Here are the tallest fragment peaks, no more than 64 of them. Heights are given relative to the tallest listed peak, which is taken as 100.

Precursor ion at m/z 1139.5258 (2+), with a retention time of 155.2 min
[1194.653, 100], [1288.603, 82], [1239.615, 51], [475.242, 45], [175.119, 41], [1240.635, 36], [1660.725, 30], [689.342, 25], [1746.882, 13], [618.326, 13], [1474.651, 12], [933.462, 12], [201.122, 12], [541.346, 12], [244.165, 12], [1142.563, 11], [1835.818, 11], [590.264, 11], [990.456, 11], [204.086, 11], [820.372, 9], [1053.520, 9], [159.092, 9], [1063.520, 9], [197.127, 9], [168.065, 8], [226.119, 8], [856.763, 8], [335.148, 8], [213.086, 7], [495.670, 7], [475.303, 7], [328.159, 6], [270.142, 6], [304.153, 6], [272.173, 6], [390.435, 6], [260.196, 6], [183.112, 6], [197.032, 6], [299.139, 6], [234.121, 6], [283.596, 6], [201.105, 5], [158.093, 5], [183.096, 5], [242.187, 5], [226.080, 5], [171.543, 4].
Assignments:
m/z 1288.603: y10
m/z 475.242: y3
m/z 175.119: y1
m/z 1660.725: y14
m/z 689.342: y5
m/z 618.326: b5
m/z 1474.651: y12
m/z 933.462: y7
m/z 590.264: y4
m/z 990.456: b9
m/z 820.372: y6
m/z 159.092: immonium W
m/z 158.093: y1-17
m/z 242.187: b2
Ranking:
- KLNFN[+0.9840]GEGEPEELMVDNWR [high, 90%]
- KLN[+0.9840]FNGEGEPEELMVDNWR [very low, 5%]
Too few site-determining ions to place the modification firmly.
PTMs: deamidation on N5 | Molecular formula: C99H148N26O34S | Monoisotopic mass: 2277.0372 Da | Bond coverage: 10 of 18 | Protein match: Carbonic anhydrase 2 (CA2, P00918) | Residues the ladder does not order: K1-L2, N3-N5, G6-E7, G8-E9, P10-E12, N17-W18

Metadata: This one is from Homo sapiens. The sample: material: colon mucosa biopsy; clinical group: rheumatoid arthritis, gastrointestinal healthy; method: label-free LC-MS/MS, Q Exactive Plus, positive DDA. The protease here was trypsin. Precursors were fragmented using HCD.